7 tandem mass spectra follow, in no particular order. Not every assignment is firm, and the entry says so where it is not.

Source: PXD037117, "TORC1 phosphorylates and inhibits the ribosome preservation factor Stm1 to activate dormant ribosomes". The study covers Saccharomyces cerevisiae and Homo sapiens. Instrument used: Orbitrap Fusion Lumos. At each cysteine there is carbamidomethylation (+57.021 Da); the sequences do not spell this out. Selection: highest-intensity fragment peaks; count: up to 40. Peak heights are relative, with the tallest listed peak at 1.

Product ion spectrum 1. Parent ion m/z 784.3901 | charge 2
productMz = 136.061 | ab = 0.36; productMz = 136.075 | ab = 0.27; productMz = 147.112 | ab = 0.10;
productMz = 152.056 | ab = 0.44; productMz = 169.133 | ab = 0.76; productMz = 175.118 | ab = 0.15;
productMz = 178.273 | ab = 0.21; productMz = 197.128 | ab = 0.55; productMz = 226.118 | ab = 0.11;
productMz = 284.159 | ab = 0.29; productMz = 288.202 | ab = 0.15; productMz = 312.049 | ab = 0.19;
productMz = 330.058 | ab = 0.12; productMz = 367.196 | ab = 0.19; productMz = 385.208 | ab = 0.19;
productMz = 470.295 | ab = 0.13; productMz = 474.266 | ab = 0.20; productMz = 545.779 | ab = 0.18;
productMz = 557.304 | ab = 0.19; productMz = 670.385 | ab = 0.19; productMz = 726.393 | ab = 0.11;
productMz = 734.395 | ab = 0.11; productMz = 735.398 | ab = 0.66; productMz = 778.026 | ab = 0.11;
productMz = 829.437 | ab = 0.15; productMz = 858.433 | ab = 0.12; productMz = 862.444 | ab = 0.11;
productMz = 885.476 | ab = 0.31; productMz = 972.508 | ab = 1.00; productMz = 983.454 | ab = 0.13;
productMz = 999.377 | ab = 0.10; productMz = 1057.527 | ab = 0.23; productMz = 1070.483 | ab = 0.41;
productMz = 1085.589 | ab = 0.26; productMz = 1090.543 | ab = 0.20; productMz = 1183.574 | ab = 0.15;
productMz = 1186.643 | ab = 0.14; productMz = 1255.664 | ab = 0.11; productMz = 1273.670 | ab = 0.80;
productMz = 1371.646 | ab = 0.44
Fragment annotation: 169.13 (a2), 175.12 (y1), 197.13 (b2), 284.16 (b3), 288.20 (y2), 367.20 (b4-H2O), 385.21 (b4), 474.27 (y4), 557.30 (y5-H3PO4), 670.39 (y6-H3PO4), 735.40 (p-H3PO4^2), 885.48 (y8-H3PO4), 972.51 (y9-H3PO4), 983.45 (y8), 1070.48 (y9), 1085.59 (y10-H3PO4), 1183.57 (y10), 1186.64 (y11-H3PO4), 1273.67 (y12-H3PO4), 1371.65 (y12)
Match: PVSTLSSQIT(ph)GELR
Estimated probability: 0.98
Not ruled out: none close
Calculated monoisotopic mass: 1566.7655 Da | Backbone bonds with an ion: 8 of 13

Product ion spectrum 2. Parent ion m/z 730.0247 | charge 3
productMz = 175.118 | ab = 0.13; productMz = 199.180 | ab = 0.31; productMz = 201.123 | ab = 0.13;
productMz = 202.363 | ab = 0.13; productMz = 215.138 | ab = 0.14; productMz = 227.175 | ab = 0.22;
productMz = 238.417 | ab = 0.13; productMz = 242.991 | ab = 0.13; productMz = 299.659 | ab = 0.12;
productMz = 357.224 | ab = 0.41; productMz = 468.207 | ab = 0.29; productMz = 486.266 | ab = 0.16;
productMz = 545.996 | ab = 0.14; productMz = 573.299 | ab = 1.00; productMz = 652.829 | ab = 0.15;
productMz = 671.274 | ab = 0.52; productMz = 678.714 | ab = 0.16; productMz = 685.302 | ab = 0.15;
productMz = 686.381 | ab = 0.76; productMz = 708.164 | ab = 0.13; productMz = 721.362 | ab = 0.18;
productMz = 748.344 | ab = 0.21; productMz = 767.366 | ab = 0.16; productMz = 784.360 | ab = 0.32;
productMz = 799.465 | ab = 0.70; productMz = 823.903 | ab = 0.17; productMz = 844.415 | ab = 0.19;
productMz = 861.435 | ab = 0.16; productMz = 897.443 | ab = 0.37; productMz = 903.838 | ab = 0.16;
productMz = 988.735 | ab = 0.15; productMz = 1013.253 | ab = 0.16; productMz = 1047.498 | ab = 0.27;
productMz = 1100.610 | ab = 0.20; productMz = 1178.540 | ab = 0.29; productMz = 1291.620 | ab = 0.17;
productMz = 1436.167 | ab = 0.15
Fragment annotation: 175.12 (y1), 199.18 (a2), 201.12 (internal-LS), 227.18 (b2), 357.22 (y3-H3PO4), 486.27 (y4-H3PO4), 573.30 (y5-H3PO4), 671.27 (y5), 686.38 (y6-H3PO4), 748.34 (b6), 784.36 (y6), 799.47 (y7-H3PO4), 844.42 (b7-NH3), 861.44 (b7), 897.44 (y7), 1047.50 (b9), 1100.61 (y10-H3PO4), 1178.54 (b10), 1291.62 (b11)
Match: LLEYDNIEGMILLSELS(ph)R
Estimated probability: 0.98
Not ruled out: none close
Calculated monoisotopic mass: 2187.0534 Da | Backbone bonds with an ion: 9 of 17

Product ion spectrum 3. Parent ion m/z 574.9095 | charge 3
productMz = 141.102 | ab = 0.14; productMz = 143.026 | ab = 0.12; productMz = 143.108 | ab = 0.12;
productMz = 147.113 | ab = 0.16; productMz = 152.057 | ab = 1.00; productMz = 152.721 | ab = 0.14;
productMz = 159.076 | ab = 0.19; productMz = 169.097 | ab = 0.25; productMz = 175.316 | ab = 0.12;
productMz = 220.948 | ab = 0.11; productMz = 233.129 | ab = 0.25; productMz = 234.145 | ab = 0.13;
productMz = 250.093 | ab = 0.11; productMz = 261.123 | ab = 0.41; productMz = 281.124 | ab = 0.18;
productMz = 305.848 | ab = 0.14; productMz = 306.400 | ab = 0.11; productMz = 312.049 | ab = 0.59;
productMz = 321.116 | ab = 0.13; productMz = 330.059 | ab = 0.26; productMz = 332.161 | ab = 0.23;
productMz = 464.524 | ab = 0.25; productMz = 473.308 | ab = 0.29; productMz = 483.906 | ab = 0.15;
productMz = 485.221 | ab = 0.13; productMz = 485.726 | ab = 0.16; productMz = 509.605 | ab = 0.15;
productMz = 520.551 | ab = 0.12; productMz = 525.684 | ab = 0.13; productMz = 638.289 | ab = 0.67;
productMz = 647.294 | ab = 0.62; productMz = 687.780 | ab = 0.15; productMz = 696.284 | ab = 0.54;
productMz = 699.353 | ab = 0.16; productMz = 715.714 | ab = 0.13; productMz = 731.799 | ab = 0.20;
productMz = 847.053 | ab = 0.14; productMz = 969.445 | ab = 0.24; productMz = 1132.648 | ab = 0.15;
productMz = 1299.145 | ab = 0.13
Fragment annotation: none
Match: not identified

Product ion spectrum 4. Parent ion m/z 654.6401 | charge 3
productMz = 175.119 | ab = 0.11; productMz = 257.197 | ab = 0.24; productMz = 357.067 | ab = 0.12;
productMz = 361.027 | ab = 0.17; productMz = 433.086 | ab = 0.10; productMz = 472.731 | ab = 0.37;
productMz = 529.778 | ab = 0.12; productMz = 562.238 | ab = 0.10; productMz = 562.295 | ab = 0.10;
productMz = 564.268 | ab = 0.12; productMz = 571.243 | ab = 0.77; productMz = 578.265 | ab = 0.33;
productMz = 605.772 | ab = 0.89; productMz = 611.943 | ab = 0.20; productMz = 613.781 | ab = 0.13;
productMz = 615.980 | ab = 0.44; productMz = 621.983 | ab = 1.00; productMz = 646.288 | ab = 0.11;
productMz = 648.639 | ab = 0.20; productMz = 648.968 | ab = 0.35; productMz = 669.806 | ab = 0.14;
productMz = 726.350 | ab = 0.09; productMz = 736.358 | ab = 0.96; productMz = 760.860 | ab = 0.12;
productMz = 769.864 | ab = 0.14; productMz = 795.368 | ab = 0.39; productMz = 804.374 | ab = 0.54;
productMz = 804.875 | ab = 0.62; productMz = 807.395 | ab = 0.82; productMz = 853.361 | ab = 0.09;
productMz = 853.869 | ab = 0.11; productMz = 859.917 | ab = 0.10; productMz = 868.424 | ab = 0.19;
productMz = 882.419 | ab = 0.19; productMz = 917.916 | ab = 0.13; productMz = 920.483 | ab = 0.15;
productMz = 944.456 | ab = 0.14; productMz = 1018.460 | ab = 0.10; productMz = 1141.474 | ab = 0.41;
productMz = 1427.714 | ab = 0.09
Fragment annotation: 175.12 (y1), 257.20 (b2), 472.73 (y9^2), 562.30 (y5), 578.27 (b10^2), 611.94 (y17^3), 613.78 (b11^2), 621.98 (p-H3PO4^3), 648.64 (p-H2O^3), 648.97 (p-NH3^3), 669.81 (y13^2), 726.35 (y14^2), 736.36 (y7), 760.86 (y15-H2O^2), 769.86 (y15^2), 804.37 (y16-H3PO4^2), 804.88 (y16-H3PO4^2+i), 807.40 (y8), 853.36 (y16^2), 853.87 (y16^2+i), 868.42 (y17-H3PO4^2), 920.48 (b9-H3PO4), 944.46 (y9), 1018.46 (b9)
Match: KKS(ph)SISSGYHASSSQATR
Estimated probability: 0.50
Not ruled out: KKSS(ph)ISSGYHASSSQATR (0.45)

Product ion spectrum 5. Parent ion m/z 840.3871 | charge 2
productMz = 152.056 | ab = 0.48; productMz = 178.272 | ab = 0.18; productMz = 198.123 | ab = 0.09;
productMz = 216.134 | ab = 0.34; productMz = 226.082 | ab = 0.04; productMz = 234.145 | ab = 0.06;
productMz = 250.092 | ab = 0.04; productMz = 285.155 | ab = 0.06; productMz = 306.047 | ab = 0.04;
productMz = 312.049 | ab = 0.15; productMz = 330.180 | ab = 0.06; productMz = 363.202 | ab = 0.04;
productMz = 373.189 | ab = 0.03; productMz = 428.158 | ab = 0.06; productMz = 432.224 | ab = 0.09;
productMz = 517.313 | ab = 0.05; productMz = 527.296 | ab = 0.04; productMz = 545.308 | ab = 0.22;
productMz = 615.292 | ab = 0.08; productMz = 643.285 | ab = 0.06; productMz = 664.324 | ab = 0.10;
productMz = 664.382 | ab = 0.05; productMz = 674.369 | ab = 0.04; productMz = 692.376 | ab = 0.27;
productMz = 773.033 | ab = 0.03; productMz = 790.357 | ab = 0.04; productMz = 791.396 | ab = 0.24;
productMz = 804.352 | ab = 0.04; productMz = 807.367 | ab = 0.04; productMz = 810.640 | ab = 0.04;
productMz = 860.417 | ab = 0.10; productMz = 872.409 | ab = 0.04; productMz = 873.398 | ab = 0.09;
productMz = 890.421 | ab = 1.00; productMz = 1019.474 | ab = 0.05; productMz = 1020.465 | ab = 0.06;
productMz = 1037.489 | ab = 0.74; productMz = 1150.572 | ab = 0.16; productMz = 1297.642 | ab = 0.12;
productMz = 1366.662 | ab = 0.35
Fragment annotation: 198.12 (b2-H2O), 216.13 (b2), 234.15 (y2), 285.16 (b3-H3PO4), 428.16 (internal-S(ph)FI), 432.22 (b4-H3PO4), 545.31 (b5-H3PO4), 615.29 (a5), 643.29 (b5), 664.32 (y6), 692.38 (b6-H3PO4), 790.36 (b6), 791.40 (p-H3PO4^2), 872.41 (y8-H2O), 873.40 (y8-NH3), 890.42 (y8), 1019.47 (y9-H2O), 1020.47 (y9-NH3), 1037.49 (y9), 1150.57 (y10), 1297.64 (y11), 1366.66 (y12-H3PO4)
Match: SKS(ph)FIFPETSNQSK
Estimated probability: 0.80
Not ruled out: S(ph)KSFIFPETSNQSK (0.15)

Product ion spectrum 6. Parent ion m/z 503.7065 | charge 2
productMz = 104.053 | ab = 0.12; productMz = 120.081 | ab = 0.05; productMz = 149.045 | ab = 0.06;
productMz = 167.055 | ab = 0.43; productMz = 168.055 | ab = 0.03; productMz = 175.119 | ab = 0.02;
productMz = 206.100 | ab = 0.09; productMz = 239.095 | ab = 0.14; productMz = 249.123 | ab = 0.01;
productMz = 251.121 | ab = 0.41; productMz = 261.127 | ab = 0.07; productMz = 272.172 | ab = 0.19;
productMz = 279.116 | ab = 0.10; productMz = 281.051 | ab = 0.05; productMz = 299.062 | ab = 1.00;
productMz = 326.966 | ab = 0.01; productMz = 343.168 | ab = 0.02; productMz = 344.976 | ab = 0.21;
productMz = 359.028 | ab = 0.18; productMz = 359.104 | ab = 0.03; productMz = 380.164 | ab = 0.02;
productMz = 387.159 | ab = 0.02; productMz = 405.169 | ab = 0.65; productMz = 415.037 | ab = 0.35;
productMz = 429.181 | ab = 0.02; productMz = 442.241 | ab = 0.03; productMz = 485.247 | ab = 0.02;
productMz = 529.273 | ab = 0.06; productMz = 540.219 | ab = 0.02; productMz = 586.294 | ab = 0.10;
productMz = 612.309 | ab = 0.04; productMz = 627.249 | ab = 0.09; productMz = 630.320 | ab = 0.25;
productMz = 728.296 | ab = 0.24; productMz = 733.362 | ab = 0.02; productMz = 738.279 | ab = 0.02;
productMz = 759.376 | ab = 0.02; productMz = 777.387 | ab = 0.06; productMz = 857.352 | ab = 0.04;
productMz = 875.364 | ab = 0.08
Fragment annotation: 104.05 (Imm-M), 120.08 (Imm-F), 175.12 (y1), 251.12 (a2), 272.17 (y2), 279.12 (b2), 380.16 (b3), 429.18 (y7-H2O^2), 442.24 (y4-H3PO4), 529.27 (y5-H3PO4), 540.22 (y4), 627.25 (y5), 630.32 (y6-H3PO4), 728.30 (y6), 777.39 (y7-H3PO4), 857.35 (y7-H2O), 875.36 (y7)
Match: MFTSTS(ph)PR
Estimated probability: 0.75
Not ruled out: MFTST(ph)SPR (0.20)

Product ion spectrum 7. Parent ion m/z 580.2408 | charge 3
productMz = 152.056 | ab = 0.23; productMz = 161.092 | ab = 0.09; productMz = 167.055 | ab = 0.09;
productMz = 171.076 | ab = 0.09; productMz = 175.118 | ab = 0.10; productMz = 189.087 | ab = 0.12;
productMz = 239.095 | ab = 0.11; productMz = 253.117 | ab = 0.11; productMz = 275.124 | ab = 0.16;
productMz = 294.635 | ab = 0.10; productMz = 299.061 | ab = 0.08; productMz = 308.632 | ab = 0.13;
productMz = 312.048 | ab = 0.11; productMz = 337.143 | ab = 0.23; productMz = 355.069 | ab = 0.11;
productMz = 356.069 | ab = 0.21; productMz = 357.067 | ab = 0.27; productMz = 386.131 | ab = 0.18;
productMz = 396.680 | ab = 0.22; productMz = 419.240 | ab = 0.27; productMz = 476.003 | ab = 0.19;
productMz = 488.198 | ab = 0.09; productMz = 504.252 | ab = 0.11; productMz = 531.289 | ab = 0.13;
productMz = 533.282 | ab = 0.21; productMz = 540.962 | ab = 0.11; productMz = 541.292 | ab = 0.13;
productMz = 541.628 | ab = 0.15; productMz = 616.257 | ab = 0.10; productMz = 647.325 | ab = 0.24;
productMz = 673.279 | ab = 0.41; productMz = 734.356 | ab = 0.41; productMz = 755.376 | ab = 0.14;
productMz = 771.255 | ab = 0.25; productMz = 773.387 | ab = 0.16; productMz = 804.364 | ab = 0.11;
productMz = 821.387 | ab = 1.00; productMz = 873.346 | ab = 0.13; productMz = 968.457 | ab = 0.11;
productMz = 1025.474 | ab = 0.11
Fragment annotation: 175.12 (y1), 275.12 (b2), 308.63 (b6-H3PO4^2), 337.14 (b7-H3PO4^2), 386.13 (b7^2), 419.24 (y3), 488.20 (b5-H3PO4), 533.28 (y4), 616.26 (b6-H3PO4), 647.33 (y5), 673.28 (b7-H3PO4), 734.36 (y6), 771.26 (b7), 804.36 (y7-NH3), 821.39 (y7), 968.46 (y8), 1025.47 (y9)
Match: HHS(ph)GSQGFSSNNPFR
Estimated probability: 0.50
Not ruled out: HHSGS(ph)QGFSSNNPFR (0.45)